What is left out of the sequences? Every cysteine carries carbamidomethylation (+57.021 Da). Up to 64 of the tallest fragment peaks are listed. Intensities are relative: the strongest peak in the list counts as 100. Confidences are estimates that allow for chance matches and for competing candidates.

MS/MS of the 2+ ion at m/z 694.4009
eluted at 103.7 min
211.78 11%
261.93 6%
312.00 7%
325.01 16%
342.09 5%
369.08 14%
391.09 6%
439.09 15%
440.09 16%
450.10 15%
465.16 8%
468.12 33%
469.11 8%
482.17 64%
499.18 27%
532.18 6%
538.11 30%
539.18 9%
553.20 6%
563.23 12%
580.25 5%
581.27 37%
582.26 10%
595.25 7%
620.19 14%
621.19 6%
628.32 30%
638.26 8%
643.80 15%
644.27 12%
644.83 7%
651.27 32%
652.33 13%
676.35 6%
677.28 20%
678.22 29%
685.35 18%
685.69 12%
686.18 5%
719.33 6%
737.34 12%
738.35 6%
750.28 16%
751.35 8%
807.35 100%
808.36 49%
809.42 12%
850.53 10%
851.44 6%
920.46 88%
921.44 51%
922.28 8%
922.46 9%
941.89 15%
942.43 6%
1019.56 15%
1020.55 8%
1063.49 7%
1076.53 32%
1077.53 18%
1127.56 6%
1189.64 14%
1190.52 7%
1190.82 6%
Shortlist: {"TPLGVIGVIFESR": 0.99}
Monoisotopic mass: 1386.7871 Da; Error: +0.1 ppm; Bonds covered: 11 of 12; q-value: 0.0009; Neutral mass: 1386.787 Da; Order not shown by the fragments: S12-R13
Interpreted peaks:
y2	261.93
b3	312.00
b4	369.08
y3	391.09
b5-H2O	450.10
b5	468.12
b5 iso1	469.11
y4	538.11
y4 iso1	539.18
a6	553.20
b6-H2O	563.23
b6	581.27
b6 iso1	582.26
y11 2+	595.25
b7	638.26
y12 2+	643.80
y5	651.27
y5 iso1	652.33
precursor-H2O 2+	685.35
b8-H2O	719.33
b8	737.34
b8 iso1	738.35
y6	750.28
y6 iso1	751.35
y7	807.35
y7 iso1	808.36
b9	850.53
b9 iso1	851.44
y8	920.46
y8 iso1	921.44
y9	1019.56
y9 iso1	1020.55
y10	1076.53
y10 iso1	1077.53
y11	1189.64
y11 iso1	1190.52

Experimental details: Species of origin: Rhizobium cf. leguminosarum. Recorded for this sample: material: whole cell lysate; treatment: sulfoquinovose. The digestion used trypsin. Spectra from LTQ Orbitrap Elite, fragmentation method CID. The fragment scans are low resolution (about ±0.5 m/z).